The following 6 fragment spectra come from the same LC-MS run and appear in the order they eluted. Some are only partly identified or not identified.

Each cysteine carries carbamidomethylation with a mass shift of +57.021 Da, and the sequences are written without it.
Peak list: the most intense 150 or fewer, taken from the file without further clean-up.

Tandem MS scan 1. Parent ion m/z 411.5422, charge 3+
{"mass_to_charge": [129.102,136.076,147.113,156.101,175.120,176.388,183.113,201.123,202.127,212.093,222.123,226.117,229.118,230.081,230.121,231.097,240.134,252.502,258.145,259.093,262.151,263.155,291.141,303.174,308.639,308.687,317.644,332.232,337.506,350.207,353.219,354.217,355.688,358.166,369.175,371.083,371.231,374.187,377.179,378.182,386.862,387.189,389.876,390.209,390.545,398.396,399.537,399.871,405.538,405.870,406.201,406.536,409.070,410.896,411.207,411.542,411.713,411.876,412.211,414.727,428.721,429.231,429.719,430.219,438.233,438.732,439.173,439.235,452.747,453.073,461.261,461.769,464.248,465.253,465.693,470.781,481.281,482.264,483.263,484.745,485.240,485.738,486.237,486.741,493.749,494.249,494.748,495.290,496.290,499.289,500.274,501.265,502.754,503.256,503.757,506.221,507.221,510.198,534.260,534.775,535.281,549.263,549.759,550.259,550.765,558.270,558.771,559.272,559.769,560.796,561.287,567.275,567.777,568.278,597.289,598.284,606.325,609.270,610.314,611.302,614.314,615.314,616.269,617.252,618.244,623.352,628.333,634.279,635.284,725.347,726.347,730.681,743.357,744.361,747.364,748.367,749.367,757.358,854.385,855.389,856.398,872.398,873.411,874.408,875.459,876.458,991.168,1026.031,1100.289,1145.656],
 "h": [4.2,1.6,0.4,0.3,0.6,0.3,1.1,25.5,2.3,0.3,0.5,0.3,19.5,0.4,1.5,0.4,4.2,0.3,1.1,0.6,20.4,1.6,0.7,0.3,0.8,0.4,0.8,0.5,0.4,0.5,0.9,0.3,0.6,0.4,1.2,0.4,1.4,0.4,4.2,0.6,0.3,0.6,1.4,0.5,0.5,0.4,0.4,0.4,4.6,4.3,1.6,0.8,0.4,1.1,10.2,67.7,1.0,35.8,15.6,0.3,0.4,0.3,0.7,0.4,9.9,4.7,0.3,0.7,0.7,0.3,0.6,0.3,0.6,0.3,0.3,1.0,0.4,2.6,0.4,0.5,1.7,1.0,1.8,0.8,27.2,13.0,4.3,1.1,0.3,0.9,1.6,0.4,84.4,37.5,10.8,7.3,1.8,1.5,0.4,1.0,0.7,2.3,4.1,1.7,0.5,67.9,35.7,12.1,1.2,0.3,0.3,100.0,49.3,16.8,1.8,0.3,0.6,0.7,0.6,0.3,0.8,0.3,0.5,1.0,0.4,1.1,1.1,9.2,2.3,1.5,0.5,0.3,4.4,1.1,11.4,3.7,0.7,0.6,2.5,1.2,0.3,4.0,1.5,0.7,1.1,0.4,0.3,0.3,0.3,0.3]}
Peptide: VEEKLQEDSR, probability 99%
Error: +0.3 ppm
Share of listed intensity explained: 90%
Explained peaks: 567.275: y9++; 502.754: y8++; 558.270: y9-H2O++; 411.542: prec+++; 567.777: y9++ isotope; 503.256: y8++ isotope; 411.876: prec+++ isotope; 558.771: y9-H2O++ isotope; 493.749: y8-H2O++; 201.123: a2; 262.151: y2; 229.118: b2; 568.278: y9++ 2nd isotope; 412.211: prec+++ 2nd isotope; 494.249: y8-H2O++ isotope; 559.272: y9-H2O++ 2nd isotope; 747.364: y6; 503.757: y8++ 2nd isotope; 438.233: y7++; 634.279: y5; 506.221: y4; 438.732: y7++ isotope; 405.538: prec-H2O+++; 405.870: prec-H2O+++ isotope; 494.748: y8-H2O++ 2nd isotope; 240.134: int. EK-H2O; 377.179: y3; 748.367: y6 isotope; 202.127: a2 isotope; 635.284: y5 isotope; 486.237: b8++; 507.221: y4 isotope; 500.274: int. EEKL; 263.155: y2 isotope; 406.201: prec-H2O+++ 2nd isotope; 230.121: b2 isotope; 371.231: int. EKL; 559.769: y9-H2O++ 3rd isotope; 369.175: int. EEK-H2O; 258.145: int. EK; 875.459: y7; 617.252: y5-NH3; 499.289: int. EKLQ; 353.219: int. EKL-H2O; 317.644: y5++; 486.741: b8++ isotope; 308.639: y5-H2O++; 406.536: prec-H2O+++ 3rd isotope; 429.719: y7-NH3++; 749.367: y6 2nd isotope; 439.235: y7++ 2nd isotope; 378.182: y3 isotope; 355.688: b6-NH3++; 175.120: y1; 387.189: int. EEK; 259.093: int. EE; 616.269: y5-H2O; 374.187: y6++; 428.721: b7++; 876.458: y7 isotope; 430.219: y7-NH3++ isotope; 231.097: int. EE-CO; 429.231: y7-H2O++

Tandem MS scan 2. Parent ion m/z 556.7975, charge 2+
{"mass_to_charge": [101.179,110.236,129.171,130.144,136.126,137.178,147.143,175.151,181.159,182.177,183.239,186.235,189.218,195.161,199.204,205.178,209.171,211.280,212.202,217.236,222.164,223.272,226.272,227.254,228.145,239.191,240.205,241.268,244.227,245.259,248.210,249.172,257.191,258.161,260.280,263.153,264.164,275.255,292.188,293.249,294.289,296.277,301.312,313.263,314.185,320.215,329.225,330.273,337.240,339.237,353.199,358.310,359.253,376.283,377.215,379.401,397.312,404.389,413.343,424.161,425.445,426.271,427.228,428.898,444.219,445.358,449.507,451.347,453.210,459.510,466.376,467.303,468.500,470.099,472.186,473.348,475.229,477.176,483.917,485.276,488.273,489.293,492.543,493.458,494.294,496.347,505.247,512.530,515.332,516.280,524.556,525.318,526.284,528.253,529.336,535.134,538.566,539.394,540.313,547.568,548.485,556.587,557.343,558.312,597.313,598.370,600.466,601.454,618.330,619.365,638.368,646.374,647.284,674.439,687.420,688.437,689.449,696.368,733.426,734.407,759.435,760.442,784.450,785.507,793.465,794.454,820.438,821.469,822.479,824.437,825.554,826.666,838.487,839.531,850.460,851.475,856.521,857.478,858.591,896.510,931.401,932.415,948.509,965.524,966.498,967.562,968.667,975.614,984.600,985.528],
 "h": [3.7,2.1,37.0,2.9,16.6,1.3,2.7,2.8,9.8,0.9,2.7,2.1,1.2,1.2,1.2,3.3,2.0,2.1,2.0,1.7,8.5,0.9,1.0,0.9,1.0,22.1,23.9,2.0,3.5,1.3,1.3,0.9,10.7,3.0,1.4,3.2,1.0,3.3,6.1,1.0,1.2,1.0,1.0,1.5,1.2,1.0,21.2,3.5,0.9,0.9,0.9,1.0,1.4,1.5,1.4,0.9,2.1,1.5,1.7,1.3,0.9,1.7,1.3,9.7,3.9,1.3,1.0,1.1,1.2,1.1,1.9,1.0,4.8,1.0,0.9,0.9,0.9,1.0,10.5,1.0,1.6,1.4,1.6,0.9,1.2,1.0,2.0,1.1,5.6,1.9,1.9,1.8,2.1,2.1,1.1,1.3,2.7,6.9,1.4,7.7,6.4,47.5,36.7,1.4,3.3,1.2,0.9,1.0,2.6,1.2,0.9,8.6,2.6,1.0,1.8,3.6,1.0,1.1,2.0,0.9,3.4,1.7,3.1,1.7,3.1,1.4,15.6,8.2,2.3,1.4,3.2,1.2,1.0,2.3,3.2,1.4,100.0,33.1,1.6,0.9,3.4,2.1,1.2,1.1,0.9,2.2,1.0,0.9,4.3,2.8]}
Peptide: KQPIMADGPR, probability 60%
Explained peaks: 444.219: y4; 467.303: b4; 966.498: y9-H2O

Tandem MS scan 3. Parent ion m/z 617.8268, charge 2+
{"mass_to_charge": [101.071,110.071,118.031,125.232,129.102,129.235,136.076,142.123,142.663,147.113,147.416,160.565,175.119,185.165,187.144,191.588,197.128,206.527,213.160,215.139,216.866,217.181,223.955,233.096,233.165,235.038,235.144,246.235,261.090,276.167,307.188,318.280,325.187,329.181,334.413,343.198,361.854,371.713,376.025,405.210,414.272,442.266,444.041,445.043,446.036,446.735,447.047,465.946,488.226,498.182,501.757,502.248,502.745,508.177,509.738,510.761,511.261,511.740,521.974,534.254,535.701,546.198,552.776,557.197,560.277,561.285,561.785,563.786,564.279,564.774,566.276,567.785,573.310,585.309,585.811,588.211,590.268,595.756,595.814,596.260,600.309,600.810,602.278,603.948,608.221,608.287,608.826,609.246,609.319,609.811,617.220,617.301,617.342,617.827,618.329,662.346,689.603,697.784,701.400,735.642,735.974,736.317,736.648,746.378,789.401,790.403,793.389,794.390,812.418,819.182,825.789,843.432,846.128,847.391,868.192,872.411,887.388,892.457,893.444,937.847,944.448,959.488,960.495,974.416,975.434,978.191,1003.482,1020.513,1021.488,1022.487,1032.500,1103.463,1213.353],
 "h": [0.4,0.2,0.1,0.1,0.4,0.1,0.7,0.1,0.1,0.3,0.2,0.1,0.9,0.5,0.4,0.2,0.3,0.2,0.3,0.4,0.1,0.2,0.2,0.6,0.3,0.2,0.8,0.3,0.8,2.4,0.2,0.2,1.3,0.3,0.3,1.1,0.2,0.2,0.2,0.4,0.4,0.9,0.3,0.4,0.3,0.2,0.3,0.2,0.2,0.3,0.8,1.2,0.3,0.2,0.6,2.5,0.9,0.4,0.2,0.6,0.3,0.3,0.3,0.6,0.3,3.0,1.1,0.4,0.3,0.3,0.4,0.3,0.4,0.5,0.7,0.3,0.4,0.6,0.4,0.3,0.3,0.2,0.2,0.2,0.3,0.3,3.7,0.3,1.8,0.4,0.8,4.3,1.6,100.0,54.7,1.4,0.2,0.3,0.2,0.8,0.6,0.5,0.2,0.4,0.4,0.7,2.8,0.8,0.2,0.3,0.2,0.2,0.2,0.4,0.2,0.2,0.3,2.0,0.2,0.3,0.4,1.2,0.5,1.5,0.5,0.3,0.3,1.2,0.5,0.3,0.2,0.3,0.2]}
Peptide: LTQVMKEETR, probability 99%
Error: +0.3 ppm
Share of listed intensity explained: 83%
Explained peaks: 617.827: prec++; 618.329: prec++ isotope; 608.826: prec-H2O++; 561.285: y9++; 793.389: y6; 510.761: y8++; 276.167: y2; 892.457: y7; 609.319: prec-NH3++; 662.346: y5; 325.187: b3-H2O; 502.248: y8-NH3++; 1020.513: y8; 959.488: b8; 561.785: y9++ isotope; 343.198: b3; 442.266: b4; 175.119: y1; 511.261: y8++ isotope; 794.390: y6 isotope; 501.757: y8-H2O++; 534.254: y4; 960.495: b8 isotope; 215.139: b2; 101.071: imm. Q; 573.310: b5; 405.210: y3; 187.144: a2; 414.272: a4; 197.128: b2-H2O; 329.181: int. TQV; 1003.482: y8-NH3; 552.776: y9-NH3++; 502.745: y8-NH3++ isotope; 701.400: b6; 446.735: y7++

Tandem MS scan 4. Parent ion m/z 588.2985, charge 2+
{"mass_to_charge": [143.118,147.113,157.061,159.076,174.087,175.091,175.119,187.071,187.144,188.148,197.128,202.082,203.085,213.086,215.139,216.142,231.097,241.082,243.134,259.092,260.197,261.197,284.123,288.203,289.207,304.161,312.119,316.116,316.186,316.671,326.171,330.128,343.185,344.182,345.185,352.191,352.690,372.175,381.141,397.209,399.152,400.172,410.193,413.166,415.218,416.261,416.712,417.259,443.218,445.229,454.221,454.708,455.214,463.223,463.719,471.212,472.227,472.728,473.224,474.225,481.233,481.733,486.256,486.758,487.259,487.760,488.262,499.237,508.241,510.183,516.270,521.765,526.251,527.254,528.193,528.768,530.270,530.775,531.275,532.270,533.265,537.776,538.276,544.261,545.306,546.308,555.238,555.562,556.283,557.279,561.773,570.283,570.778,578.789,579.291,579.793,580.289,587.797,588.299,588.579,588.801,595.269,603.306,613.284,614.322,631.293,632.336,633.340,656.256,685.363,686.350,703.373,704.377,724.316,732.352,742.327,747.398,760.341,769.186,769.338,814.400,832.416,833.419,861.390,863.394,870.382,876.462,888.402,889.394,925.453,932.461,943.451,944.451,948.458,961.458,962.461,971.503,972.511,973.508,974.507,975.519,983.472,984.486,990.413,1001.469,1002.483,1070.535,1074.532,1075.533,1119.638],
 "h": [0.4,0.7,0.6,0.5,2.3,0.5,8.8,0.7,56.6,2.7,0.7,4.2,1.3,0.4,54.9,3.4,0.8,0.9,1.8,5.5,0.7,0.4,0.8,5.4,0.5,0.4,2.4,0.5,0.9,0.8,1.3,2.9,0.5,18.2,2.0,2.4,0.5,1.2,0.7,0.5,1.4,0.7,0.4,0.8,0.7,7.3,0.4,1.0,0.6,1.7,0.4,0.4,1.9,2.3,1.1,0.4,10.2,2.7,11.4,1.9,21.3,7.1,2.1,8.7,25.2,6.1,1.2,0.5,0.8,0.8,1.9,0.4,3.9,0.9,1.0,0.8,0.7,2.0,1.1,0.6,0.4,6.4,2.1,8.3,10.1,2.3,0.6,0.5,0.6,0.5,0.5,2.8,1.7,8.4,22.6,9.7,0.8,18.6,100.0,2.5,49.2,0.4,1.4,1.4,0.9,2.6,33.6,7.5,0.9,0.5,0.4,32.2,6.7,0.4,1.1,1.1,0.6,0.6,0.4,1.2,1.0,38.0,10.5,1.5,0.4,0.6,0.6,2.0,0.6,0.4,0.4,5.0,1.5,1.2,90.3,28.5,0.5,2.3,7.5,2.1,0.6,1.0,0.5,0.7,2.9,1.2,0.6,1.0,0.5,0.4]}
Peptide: TLEEASEQIR, probability 99%
Error: -0.5 ppm
Share of listed intensity explained: 83%
Explained peaks: 588.299: prec++; 961.458: y8; 187.144: a2; 215.139: b2; 588.801: prec++ isotope; 832.416: y7; 632.336: y5; 703.373: y6; 962.461: y8 isotope; 579.291: prec-H2O++; 481.233: y8++; 344.182: b3; 473.224: b4; 833.419: y7 isotope; 472.227: y8-H2O++; 545.306: y4; 579.793: prec-H2O++ isotope; 175.119: y1; 544.261: b5; 633.340: y5 isotope; 416.261: y3; 481.733: y8++ isotope; 704.377: y6 isotope; 537.776: y9++; 259.092: int. EE; 288.203: y2; 943.451: y8-H2O; 526.251: b5-H2O; 216.142: b2 isotope; 330.128: int. EEA; 472.728: y8-H2O++ isotope; 188.148: a2 isotope; 631.293: b6; 352.191: y6++; 312.119: int. EEA-H2O; 546.308: y4 isotope; 538.276: y9++ isotope; 888.402: b8; 345.185: b3 isotope; 455.214: b4-H2O; 474.225: b4 isotope; 516.270: a5; 243.134: int. LE; 445.229: a4; 944.451: y8-H2O isotope; 613.284: b6-H2O; 326.171: b3-H2O; 372.175: int. LEE; 742.327: b7-H2O; 814.400: y7-H2O; 983.472: b9-H2O; 614.322: y5-H2O; 241.082: int. EE-H2O; 316.186: a3; 527.254: b5-H2O isotope; 580.289: prec-H2O++ 2nd isotope; 528.768: y9-H2O++; 231.097: int. EE-CO; 316.671: y5++; 197.128: b2-H2O; 760.341: b7; 870.382: b8-H2O; 685.363: y6-H2O; 289.207: y2 isotope; 343.185: y6-H2O++; 159.076: int. AS; 352.690: y6++ isotope; 416.712: y7++; 686.350: y6-NH3

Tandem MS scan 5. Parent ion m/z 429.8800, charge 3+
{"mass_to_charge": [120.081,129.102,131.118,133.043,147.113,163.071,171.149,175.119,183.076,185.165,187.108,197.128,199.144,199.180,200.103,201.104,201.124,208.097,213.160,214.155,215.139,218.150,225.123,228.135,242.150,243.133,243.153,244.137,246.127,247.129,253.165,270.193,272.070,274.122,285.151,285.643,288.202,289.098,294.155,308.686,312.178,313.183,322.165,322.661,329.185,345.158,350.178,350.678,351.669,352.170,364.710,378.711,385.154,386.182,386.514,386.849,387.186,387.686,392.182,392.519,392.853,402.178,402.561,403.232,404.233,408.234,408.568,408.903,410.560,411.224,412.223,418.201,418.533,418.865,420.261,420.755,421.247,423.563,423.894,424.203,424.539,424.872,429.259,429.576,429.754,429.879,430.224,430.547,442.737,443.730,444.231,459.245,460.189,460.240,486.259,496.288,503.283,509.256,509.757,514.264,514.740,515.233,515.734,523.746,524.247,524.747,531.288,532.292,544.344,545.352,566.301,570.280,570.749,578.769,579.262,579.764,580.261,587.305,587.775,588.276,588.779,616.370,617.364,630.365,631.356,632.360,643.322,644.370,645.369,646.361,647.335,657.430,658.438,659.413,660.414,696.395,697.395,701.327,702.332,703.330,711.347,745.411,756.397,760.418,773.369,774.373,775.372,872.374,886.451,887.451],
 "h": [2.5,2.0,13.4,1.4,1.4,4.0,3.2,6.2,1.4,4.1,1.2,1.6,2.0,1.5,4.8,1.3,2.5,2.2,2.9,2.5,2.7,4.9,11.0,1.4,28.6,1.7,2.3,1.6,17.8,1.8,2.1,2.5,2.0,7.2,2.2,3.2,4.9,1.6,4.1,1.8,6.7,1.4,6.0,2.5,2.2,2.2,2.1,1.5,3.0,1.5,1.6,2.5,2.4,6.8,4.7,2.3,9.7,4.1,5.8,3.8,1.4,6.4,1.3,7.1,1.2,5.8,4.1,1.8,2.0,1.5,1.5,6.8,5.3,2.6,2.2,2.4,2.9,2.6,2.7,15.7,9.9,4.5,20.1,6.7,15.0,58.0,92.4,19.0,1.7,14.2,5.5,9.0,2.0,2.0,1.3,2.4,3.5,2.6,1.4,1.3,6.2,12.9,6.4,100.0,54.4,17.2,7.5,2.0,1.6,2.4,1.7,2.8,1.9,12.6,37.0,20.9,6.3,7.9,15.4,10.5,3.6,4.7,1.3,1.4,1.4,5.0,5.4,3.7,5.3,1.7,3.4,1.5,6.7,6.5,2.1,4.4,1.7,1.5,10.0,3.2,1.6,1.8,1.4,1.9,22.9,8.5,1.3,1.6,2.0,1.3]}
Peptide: LQCIADQFHR, probability 99%
Error: -0.6 ppm
Share of listed intensity explained: 59%
Explained peaks: 523.746: y8++; 429.879: prec+++; 524.247: y8++ isotope; 579.262: y9-NH3++; 242.150: b2; 773.369: y6; 579.764: y9-NH3++ isotope; 246.127: int. CI-CO; 524.747: y8++ 2nd isotope; 424.203: prec-NH3+++; 587.775: y9++; 443.730: y7++; 515.233: y8-NH3++; 578.769: y9-H2O++; 225.123: b2-NH3; 588.276: y9++ isotope; 702.332: y5; 424.539: prec-NH3+++ isotope; 387.186: y6++; 459.245: y3; 774.373: y6 isotope; 587.305: y4; 274.122: int. CI; 312.178: y2; 402.178: b3; 515.734: y8-NH3++ isotope; 580.261: y9-NH3++ 2nd isotope; 175.119: y1; 514.740: y8-H2O++; 444.231: y7++ isotope; 424.872: prec-NH3+++ 2nd isotope; 387.686: y6++ isotope; 294.155: y4++; 588.779: y9++ 2nd isotope; 285.643: y4-NH3++; 703.330: y5 isotope; 351.669: y5++; 570.280: y4-NH3; 214.155: a2; 120.081: imm. F; 385.154: b3-NH3; 243.153: b2 isotope; 345.158: int. CIA; 886.451: y7; 460.189: int. CIAD; 247.129: int. CI-CO isotope; 289.098: int. QC; 701.327: b6; 352.170: y5++ isotope; 313.183: y2 isotope; 133.043: imm. C(cam); 775.372: y6 2nd isotope; 887.451: y7 isotope

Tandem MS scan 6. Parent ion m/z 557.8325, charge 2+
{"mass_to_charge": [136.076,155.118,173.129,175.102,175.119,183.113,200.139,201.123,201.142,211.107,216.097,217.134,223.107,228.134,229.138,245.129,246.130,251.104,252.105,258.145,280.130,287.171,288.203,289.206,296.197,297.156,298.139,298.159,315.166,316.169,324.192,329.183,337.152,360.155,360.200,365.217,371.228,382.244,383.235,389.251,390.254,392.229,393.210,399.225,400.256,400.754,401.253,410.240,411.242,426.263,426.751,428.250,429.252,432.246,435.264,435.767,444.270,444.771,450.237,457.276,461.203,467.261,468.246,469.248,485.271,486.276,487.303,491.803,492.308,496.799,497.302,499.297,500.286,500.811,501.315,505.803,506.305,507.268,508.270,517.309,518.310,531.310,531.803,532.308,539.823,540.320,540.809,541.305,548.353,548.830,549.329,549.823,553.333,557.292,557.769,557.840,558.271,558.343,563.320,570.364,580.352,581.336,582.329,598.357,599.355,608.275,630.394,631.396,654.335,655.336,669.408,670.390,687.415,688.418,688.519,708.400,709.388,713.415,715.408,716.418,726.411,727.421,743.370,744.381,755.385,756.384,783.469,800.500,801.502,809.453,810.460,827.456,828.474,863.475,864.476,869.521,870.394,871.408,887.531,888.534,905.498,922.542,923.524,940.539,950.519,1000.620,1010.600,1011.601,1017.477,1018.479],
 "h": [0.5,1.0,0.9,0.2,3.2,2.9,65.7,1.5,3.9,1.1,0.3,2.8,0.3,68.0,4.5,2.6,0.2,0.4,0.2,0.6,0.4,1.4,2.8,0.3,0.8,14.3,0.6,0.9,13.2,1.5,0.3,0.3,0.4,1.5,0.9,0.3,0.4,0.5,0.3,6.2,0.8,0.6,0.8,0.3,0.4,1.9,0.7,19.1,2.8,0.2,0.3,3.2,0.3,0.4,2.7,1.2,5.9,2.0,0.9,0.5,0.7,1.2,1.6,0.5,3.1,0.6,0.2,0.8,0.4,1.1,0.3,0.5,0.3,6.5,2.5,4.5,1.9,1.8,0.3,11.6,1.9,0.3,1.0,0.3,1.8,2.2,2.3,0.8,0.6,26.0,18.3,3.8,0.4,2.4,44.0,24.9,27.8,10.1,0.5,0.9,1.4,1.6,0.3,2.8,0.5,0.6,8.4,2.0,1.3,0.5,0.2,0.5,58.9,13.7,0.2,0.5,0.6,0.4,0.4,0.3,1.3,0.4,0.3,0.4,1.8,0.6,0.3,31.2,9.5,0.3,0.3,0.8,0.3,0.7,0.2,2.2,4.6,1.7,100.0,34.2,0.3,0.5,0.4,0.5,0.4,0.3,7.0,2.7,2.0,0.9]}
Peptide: NLSLGLQTLR, probability 99%
Error: -0.1 ppm
Share of listed intensity explained: 76%
Explained peaks: 887.531: y8; 228.134: b2; 200.139: a2; 687.415: y6; 888.534: y8 isotope; 800.500: y7; 548.830: prec-H2O++; 410.240: b4-H2O; 549.329: prec-H2O++ isotope; 297.156: b3-H2O; 688.418: y6 isotope; 315.166: b3; 517.309: y4; 801.502: y7 isotope; 630.394: y5; 500.811: y9++; 389.251: y3; 444.270: y8++; 229.138: b2 isotope; 201.142: a2 isotope; 428.250: b4; 175.119: y1; 485.271: b5; 183.113: int. LS-H2O; 411.242: b4-H2O isotope; 288.203: y2; 598.357: b6; 435.264: y8-H2O++; 501.315: y9++ isotope; 869.521: y8-H2O; 444.771: y8++ isotope; 631.396: y5 isotope; 518.310: y4 isotope; 400.754: y7++; 468.246: b5-NH3; 316.169: b3 isotope; 201.123: int. LS; 287.171: a3; 726.411: b7; 467.261: b5-H2O; 435.767: y8-H2O++ isotope; 211.107: b2-NH3; 570.364: a6; 298.159: b3-H2O isotope; 173.129: int. LS-CO; 390.254: y3 isotope; 827.456: b8; 491.803: y9-H2O++; 401.253: y7++ isotope; 709.388: b7-NH3; 298.139: b3-NH3; 258.145: int. SLG; 486.276: b5 isotope; 457.276: a5; 708.400: b7-H2O; 499.297: y4-H2O; 469.248: b5-NH3 isotope; 599.355: b6 isotope; 922.542: b9-H2O; 940.539: b9; 670.390: y6-NH3; 371.228: int. LSLG; 923.524: b9-NH3; 400.256: a4; 492.308: y9-H2O++ isotope; 429.252: b4 isotope; 289.206: y2 isotope; 783.469: y7-NH3; 500.286: y4-NH3; 1000.620: y9; 809.453: b8-H2O; 669.408: y6-H2O

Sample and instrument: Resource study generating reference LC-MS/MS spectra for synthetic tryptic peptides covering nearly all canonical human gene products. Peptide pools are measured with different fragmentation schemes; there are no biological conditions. Experimental condition: run type: standard. Ions fragmented via HCD. Material: synthetic peptides.